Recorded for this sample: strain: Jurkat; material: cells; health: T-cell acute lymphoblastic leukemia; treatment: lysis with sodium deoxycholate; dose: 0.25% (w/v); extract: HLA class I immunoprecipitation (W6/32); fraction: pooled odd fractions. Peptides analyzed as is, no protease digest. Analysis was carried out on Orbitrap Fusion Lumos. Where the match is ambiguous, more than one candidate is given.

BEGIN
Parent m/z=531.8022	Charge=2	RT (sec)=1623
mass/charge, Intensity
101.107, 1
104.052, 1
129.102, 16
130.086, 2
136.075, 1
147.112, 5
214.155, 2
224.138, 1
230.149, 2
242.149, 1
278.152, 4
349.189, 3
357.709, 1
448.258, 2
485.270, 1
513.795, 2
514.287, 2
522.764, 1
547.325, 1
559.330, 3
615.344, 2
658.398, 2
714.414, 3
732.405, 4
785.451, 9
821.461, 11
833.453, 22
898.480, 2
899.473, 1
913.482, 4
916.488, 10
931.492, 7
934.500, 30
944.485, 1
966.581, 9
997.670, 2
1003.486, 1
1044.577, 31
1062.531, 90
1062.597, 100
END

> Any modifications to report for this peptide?
The answer is no.

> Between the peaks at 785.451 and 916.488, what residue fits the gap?
The step is 131.037; methionine (M) has residue mass 131.040 and matches it.

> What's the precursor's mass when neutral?
Result 1061.590 Da; calc: (m/z − 1.00728) × 2.

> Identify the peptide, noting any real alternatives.
1) KTTGQVVAMK | 99%

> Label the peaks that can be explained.
m/z 101.11: a1+
m/z 104.05: M immonium
m/z 129.10: y1-H2O+
m/z 130.09: y1-NH3+
m/z 147.11: y1+
m/z 230.15: b2+
m/z 278.15: y2+
m/z 349.19: y3+
m/z 357.71: b7++
m/z 448.26: y4+
m/z 547.33: y5+
m/z 615.34: b6+
m/z 714.41: b7+
m/z 732.41: y7+
m/z 785.45: b8+
m/z 833.45: y8+
m/z 898.48: b9-H2O+
m/z 916.49: b9+
m/z 934.50: y9+
m/z 1062.60: prec+